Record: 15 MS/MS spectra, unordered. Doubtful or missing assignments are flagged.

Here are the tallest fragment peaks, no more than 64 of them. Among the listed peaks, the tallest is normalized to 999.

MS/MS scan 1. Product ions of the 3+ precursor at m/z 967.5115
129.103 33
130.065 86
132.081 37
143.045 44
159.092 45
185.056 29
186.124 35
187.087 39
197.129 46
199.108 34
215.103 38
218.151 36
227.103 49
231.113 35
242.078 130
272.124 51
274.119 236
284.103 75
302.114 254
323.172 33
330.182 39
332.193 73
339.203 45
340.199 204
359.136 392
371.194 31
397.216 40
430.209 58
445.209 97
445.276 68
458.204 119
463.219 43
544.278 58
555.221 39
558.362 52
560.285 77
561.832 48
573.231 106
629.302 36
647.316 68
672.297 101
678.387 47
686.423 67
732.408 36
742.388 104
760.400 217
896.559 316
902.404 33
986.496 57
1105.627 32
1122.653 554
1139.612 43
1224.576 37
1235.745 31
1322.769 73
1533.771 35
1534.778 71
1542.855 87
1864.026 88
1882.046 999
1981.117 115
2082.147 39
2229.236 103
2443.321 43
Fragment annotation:
ion	m/z
y2 +AK	218.151
y3 +N	332.193
y4 +L	445.276
y5 +L	558.362
y6 +Q	686.423
y8 +PI	896.559
y10 +PE	1122.653
y10^2	561.832
y11 +L	1235.745
y12 +S	1322.769
y14 +GY	1542.855
y17 +PGK[+57.0215]	1882.046
y18 +V	1981.117
y19 +T	2082.147
y20 +F	2229.236
y22 +DV	2443.321
b2 +DW	302.114
b3 +G	359.136
b4 +V	458.204
b5 +D	573.231
b6 +V	672.297
y1-18	129.103
y10-17	1105.627
y17-18	1864.026
b2-18	284.103
b5-18	555.221
b8-18	902.404
a2	274.119
a4	430.209
int VP	197.129
int PE-28	199.108
int VD	215.103
int PE	227.103
int GVD	272.124
int PIQ	339.203
int PGK[+57.0215]	340.199
int GVDV	371.194
int DVFT	463.219
int PGK[+57.0215]GY	560.285
int PGK[+57.0215]GYS	647.316
int PEPIQL	678.387
imm. W	159.092
Call: DWGVDVFTVPGK[+57.0215]GYSLPEPIQLLNAK
P(correct): 70%

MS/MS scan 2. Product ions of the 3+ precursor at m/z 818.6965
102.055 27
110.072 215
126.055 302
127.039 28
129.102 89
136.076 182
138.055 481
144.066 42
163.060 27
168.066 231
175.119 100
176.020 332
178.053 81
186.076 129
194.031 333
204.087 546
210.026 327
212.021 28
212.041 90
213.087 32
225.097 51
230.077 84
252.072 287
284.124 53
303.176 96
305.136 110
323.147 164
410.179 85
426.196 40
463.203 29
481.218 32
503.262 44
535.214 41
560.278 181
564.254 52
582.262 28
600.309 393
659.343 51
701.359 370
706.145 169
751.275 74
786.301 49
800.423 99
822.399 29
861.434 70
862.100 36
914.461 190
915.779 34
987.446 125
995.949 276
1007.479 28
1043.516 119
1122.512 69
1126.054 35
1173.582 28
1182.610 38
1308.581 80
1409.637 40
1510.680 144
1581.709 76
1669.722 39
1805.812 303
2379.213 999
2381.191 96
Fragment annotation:
ion	m/z
y1 +R	175.119
y2 +Q	303.176
y4 +AE	503.262
y5 +P	600.309
y6 +T	701.359
y7 +V	800.423
y8 +N	914.461
y9 +E	1043.516
b2 +ND	230.077
b9	786.301
imm. E	102.055
Call: NDANN[+0.9840]GGAAPDAAAAEENVTPAEQR
P(correct): 75%
Alternative assignments: NDAN[+0.9840]NGGAAPDAAAAEENVTPAEQR, 15%

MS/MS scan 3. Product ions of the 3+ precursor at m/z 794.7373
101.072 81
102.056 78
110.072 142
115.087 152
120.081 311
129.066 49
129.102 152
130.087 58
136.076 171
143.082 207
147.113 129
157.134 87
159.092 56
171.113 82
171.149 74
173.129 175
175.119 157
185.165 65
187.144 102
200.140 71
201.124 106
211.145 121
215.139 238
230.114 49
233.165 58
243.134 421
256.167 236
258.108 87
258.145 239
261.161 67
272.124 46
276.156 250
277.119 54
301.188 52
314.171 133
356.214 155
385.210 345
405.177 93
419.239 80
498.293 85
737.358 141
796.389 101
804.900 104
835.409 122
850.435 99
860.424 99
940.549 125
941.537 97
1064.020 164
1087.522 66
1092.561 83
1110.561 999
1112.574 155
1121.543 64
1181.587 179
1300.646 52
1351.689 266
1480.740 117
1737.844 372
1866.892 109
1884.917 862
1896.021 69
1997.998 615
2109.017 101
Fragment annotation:
ion	m/z
y1 +K	147.113
y2 +E	276.156
y5 +SRW[+31.9898]	737.358
y6 +L	850.435
y8 +PY	1110.561
y9 +A	1181.587
y11 +GL	1351.689
y12 +E	1480.740
y13^2 +Q	804.900
y14 +E	1737.844
y15 +F	1884.917
y16 +L	1997.998
y17^2 +E	1064.020
b2 +AA	143.082
b3 +L	256.167
b4 +E	385.210
b5 +L	498.293
y1-18	129.102
y1-17	130.087
y2-18	258.145
y8-18	1092.561
y13-17^2	796.389
y14-18^2	860.424
y15-18	1866.892
y17-18	2109.017
a2	115.087
int GL	171.113
int LS-28	173.129
int LS	201.124
int LE-28	215.139
int EQ-28	230.114
int LF-28	233.165
int LE	243.134
int EQ	258.108
int LF	261.161
int FE	277.119
int ALE	314.171
int FEQ	405.177
int PYLSRW[+31.9898]	835.409
imm. Q	101.072
imm. E	102.056
imm. F	120.081
imm. Y	136.076
imm. W	159.092
Call: AALELFEQEGLAPYLSRW[+31.9898]EK
P(correct): 85%
Bond coverage: 14 of 19 | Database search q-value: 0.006 | Stretches of unproven order: G10-L11, P13-Y14, S16-W18

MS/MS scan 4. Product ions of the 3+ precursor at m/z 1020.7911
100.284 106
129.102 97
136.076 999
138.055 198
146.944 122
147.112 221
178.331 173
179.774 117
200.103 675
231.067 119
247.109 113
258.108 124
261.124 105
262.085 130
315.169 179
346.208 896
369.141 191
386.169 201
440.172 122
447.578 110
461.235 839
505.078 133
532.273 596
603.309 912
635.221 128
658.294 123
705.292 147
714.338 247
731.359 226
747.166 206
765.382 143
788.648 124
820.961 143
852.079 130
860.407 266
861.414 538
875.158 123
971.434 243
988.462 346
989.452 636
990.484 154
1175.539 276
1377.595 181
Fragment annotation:
ion	m/z
y1 +K	147.112
y3 +AQ	346.208
y4 +D	461.235
y5 +A	532.273
y6 +A	603.309
y8 +EQ	860.407
y9 +Q[+0.9840]	989.452
b2 +AQ	200.103
y1-18	129.102
y7-17	714.338
y9-18	971.434
int EQ	258.108
int LM[+15.9949]	261.124
int M[+15.9949]N	262.085
int QAAD	386.169
imm. Y	136.076
Call: AQNSEDILM[+15.9949]NSLYTSSDSVQ[+0.9840]EQAADAQK
P(correct): 85%
Bond coverage: 8 of 27 | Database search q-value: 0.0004 | Stretches of unproven order: A1-Q2, N3-V19, E21-Q22, A26-Q27

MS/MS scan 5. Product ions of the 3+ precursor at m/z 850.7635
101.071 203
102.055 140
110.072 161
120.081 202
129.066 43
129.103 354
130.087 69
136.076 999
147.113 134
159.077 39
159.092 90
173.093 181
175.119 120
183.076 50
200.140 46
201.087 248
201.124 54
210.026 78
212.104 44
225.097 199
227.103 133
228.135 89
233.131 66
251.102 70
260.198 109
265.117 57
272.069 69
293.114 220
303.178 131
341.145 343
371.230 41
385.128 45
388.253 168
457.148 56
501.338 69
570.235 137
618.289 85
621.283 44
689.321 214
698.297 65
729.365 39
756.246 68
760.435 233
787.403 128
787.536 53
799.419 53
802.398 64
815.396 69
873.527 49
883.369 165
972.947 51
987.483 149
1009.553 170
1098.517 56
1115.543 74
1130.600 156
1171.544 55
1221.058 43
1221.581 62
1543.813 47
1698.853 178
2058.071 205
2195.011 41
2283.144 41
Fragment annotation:
ion	m/z
y1 +K	147.113
y2 +L	260.198
y3 +Q	388.253
y4 +L	501.338
y6 +C[+57.0215]V	760.435
y7 +L	873.527
y13	1543.813
y18	2058.071
b2 +EA	201.087
y1-18	129.103
y1-17	130.087
y3-17	371.230
b2-18	183.076
a1	102.055
a2	173.093
imm. Q	101.071
imm. Y	136.076
Call: EAYEN[+0.9840]GTLKGEQVEQLC[+57.0215]VLQLK
P(correct): 85%
Bond coverage: 9 of 21 | Stretches of unproven order: E1-A2, Y3-E4, N5-K9, G10-Q15, C17-V18

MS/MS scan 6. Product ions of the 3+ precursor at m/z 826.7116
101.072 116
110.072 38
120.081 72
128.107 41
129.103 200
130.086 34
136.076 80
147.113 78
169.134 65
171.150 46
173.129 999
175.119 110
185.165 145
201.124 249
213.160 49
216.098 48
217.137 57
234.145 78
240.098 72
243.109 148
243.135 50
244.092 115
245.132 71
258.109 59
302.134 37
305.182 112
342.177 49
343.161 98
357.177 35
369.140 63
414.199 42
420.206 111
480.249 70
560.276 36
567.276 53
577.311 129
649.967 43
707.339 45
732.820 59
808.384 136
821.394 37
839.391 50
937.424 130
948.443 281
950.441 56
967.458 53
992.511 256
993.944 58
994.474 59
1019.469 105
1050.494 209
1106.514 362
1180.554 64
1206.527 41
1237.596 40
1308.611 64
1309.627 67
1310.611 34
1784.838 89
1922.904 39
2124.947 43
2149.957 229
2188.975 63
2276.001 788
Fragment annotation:
ion	m/z
y1 +K	147.113
y2 +S	234.145
y3 +A	305.182
y4 +D	420.206
y5 +F	567.276
y8 +NSA	839.391
y16	1784.838
y17^2 +D	950.441
y18^2 +S	993.944
y20 +SD	2188.975
y21 +S	2276.001
b2 +TV	201.124
y1-18	129.103
y1-17	130.086
y7-18	707.339
y18-64	1922.904
b4-18	357.177
a2	173.129
int VL-28	185.165
int VL	213.160
int SDV	302.134
imm. F	120.081
Call: TVSSDSDVDSM[+15.9949]REVLNSAFDASK at M+2
P(correct): 99%
Bond coverage: 11 of 22 | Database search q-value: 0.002 | Stretches of unproven order: T1-V2, S4-D5, V8-L15, N16-A18

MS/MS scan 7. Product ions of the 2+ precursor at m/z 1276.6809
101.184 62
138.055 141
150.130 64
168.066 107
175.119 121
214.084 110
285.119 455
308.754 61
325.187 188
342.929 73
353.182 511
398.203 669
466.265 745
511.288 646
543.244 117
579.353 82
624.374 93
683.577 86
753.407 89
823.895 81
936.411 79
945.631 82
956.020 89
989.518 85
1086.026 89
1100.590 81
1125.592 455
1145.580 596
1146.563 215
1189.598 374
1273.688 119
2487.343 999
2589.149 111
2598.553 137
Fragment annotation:
ion	m/z
y1 +R	175.119
y10	1145.580
y11 +K	1273.688
b2 +[+27.9949]-QG	214.084
b3 +A	285.119
b4 +L	398.203
b5 +L	511.288
b6 +L	624.374
b7 +E	753.407
Call: [+27.9949]-QGALLLEQDGIIKPWMGGEISLR
P(correct): 40%

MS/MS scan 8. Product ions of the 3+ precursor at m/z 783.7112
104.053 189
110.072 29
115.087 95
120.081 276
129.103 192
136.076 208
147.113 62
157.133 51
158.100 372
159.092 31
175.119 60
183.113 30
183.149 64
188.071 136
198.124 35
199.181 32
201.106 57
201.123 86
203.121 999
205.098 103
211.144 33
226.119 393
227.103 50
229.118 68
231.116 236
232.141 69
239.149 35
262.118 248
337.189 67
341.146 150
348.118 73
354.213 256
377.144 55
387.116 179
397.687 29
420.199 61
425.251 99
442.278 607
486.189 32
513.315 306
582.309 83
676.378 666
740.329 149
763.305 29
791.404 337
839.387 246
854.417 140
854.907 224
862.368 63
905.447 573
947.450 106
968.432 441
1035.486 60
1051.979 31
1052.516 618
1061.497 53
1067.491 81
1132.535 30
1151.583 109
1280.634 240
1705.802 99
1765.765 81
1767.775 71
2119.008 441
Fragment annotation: nothing assigned
Call: unassigned

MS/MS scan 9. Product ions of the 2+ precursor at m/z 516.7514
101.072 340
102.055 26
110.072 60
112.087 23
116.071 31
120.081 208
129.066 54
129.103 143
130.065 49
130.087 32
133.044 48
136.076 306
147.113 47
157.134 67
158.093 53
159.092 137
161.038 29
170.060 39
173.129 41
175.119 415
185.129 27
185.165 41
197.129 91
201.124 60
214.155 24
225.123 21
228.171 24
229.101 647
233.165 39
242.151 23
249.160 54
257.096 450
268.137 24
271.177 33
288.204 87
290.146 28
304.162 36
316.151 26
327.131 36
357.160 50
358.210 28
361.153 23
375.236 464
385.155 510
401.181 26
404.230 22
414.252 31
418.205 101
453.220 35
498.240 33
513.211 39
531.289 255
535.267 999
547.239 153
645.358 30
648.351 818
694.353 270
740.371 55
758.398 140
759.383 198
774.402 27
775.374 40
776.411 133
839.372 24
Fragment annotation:
ion	m/z
y1 +R	175.119
y2 +I	288.204
y3 +S	375.236
y4 +C[+57.0215]	535.267
y4^2	268.137
y5 +L	648.351
y6 +Q	776.411
b2 +C[+39.9949]L	257.096
b3 +Q	385.155
b4 +L	498.240
y1-17	158.093
y2-17	271.177
y3-17	358.210
y6-18	758.398
y6-17	759.383
a2	229.101
a3	357.160
int SI-28	173.129
int SI	201.124
int LQ-28	214.155
int LQ	242.151
int LC[+57.0215]S	361.153
imm. Q	101.072
imm. R-17	112.087
imm. C(cam)	133.044
Call: C[+39.9949]LQLC[+57.0215]SIR
P(correct): 75%

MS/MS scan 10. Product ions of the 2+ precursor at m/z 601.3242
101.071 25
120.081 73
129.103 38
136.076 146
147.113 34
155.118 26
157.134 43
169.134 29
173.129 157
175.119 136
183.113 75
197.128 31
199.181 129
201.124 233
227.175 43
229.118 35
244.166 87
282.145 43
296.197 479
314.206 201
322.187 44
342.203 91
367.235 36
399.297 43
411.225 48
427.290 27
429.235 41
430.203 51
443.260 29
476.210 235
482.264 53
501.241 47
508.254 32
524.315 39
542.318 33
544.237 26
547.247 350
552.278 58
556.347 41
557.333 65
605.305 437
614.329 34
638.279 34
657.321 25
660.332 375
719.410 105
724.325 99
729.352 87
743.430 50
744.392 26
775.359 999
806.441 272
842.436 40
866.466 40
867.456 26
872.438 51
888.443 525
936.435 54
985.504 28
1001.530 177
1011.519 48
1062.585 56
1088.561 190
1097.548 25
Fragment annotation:
ion	m/z
y1 +R	175.119
y4 +GS[+27.9949]E	476.210
y5 +A	547.247
y6 +L	660.332
y7 +D	775.359
y8 +I	888.443
y9 +L	1001.530
y10 +S	1088.561
b2 +LS	201.124
b3 +L	314.206
b4 +I	427.290
b5 +D	542.318
b2-18	183.113
b3-18	296.197
a2	173.129
a4	399.297
int LI-28	199.181
int LI	227.175
int ID	229.118
int LID	342.203
int SLID	429.235
Call: LSLIDLAGS[+27.9949]ER
P(correct): 85%
Bond coverage: 8 of 10 | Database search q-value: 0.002 | Stretches of unproven order: G8-E10

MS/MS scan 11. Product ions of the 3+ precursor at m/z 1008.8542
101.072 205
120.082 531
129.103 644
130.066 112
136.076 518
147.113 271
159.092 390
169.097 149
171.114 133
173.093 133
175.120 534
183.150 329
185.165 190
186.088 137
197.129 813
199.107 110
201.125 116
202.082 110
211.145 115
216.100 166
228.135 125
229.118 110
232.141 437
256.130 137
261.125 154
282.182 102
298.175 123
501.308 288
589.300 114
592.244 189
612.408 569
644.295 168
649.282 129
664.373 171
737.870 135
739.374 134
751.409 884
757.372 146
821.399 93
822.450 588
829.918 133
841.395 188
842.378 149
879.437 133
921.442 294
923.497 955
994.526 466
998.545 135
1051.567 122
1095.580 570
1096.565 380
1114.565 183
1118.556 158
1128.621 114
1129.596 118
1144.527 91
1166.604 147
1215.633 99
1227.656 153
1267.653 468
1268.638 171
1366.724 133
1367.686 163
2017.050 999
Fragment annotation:
ion	m/z
y1 +R	175.120
y2 +G	232.141
y4 +LK[+27.9949]	501.308
y5 +Y	664.373
y6 +S	751.409
y7 +A	822.450
y8 +T	923.497
y9 +A	994.526
y10 +T	1095.580
y11 +A	1166.604
y12 +T	1267.653
y13 +V	1366.724
b7	644.295
b8 +L	757.372
b11 +KQT	1114.565
b12 +L	1227.656
b16^2	829.918
b17^2 +V	879.437
b8-18	739.374
b11-18	1096.565
b16-17^2	821.399
b18-17^2	921.442
int GL	171.114
int TA	173.093
int LS	201.125
int SQ	216.100
int EV	229.118
imm. Q	101.072
imm. Y	136.076
Call: ADSGLEALKQTLSSQEVTATATASYLK[+27.9949]GR
P(correct): 90%
Bond coverage: 16 of 28 | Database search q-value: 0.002 | Stretches of unproven order: A1-A7, K9-T11, S13-E16, L26-K27

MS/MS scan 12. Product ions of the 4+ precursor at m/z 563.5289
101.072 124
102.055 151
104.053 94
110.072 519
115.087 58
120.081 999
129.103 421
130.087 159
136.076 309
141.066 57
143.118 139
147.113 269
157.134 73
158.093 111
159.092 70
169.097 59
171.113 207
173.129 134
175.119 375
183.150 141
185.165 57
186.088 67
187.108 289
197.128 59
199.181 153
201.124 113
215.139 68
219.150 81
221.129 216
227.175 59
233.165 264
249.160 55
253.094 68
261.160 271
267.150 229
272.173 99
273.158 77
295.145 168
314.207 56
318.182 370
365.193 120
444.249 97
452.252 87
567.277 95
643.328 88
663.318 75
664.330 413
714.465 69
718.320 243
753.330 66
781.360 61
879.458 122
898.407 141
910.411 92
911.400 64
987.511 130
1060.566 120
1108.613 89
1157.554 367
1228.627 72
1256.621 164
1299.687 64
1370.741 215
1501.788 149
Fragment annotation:
ion	m/z
y1 +K	147.113
y4 +GTF	452.252
y5 +N[+0.9840]	567.277
y6 +P	664.330
b3 +LNH	365.193
b5^2 +PA	267.150
b10	1157.554
b11 +V	1256.621
y1-18	129.103
y1-17	130.087
a11	1228.627
imm. E	102.055
imm. M	104.053
imm. H	110.072
imm. F	120.081
Call: LNHPAPHFNEVALM[+15.9949]PN[+0.9840]GTFK
P(correct): 60%

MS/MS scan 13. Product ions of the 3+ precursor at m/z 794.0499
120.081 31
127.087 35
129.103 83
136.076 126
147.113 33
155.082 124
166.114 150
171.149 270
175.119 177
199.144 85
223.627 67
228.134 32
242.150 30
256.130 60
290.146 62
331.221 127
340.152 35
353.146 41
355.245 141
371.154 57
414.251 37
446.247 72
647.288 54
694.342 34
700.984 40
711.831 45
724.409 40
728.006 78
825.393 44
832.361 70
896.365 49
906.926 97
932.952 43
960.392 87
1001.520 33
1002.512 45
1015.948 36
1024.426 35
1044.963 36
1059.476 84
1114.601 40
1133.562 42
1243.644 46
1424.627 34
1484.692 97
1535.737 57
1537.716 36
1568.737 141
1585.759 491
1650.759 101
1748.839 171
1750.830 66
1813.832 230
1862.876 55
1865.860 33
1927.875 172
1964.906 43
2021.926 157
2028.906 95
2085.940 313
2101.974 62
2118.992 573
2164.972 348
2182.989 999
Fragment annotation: nothing assigned
Call: none found

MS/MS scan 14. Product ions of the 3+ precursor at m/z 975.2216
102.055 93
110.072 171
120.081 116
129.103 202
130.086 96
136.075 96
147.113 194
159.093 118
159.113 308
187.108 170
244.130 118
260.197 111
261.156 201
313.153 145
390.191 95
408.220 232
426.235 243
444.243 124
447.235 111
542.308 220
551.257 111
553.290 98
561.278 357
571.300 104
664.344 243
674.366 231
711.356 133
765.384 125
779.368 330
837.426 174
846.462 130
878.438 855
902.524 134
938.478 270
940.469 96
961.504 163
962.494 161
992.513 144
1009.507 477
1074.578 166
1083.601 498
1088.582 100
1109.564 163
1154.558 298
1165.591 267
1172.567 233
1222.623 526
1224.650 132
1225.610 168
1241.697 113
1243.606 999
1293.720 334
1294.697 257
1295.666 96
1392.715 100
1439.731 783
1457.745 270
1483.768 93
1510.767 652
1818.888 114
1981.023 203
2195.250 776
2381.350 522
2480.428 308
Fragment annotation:
ion	m/z
y1 +K	147.113
y11	1083.601
y11^2	542.308
y21	2195.250
y23 +SV	2381.350
y24 +V	2480.428
b2 +SV	187.108
b3 +G	244.130
b5 +SL	444.243
y1-18	129.103
y1-17	130.086
b4-18	313.153
b5-18	426.235
a2	159.113
imm. E	102.055
imm. H	110.072
Call: SVGSLVSVPVIH[+57.0215]GEVLPLPGELGVIEAAK
P(correct): 30%

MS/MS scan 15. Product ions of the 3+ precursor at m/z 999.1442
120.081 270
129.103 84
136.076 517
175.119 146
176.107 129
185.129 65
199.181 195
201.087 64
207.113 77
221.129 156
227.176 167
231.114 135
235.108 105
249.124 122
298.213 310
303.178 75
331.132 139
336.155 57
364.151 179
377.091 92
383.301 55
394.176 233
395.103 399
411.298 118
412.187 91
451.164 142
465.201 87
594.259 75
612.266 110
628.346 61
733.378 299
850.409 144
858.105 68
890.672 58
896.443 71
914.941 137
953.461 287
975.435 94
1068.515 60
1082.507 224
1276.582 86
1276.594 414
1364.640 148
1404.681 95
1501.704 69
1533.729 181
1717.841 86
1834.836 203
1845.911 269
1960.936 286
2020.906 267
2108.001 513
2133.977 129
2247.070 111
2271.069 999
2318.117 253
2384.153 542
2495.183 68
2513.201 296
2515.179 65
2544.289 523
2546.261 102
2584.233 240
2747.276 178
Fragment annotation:
ion	m/z
y1 +R	175.119
y2 +Q	303.178
y5 +PFW	733.378
y6 +Y	896.443
y7 +G	953.461
y8 +E	1082.507
y9 +H[+57.0215]	1276.582
y10 +K	1404.681
y11 +E	1533.729
y13 +AI	1717.841
y14 +Q	1845.911
y15 +D	1960.936
y16 +F	2108.001
y17 +Y	2271.069
y18 +I	2384.153
y19 +E	2513.201
y20 +A	2584.233
y21 +Y	2747.276
b2 +FT	249.124
b3 +Y	412.187
b5 +AE	612.266
y14-17^2	914.941
y19-18	2495.183
b2-18	231.114
b3-18	394.176
b5-18	594.259
a2	221.129
int AI	185.129
int AE	201.087
int YA-28	207.113
int YA	235.108
int TYA	336.155
int YAE	364.151
int TYAE	465.201
imm. F	120.081
imm. Y	136.076
Call: FTYAEIYFDQAIEKH[+57.0215]EGYPFWQR
P(correct): 85%
Bond coverage: 18 of 22 | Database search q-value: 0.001 | Stretches of unproven order: F1-T2, A11-I12, P19-W21

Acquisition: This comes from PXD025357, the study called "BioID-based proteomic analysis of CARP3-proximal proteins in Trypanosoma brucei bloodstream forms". The origin of the sample is Trypanosoma brucei. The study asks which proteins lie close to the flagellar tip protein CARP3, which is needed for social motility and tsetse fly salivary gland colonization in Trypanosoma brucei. Proteins were digested with trypsin. Spectra from Q Exactive. The software merged each recognised isotope cluster into one peak at charge 1.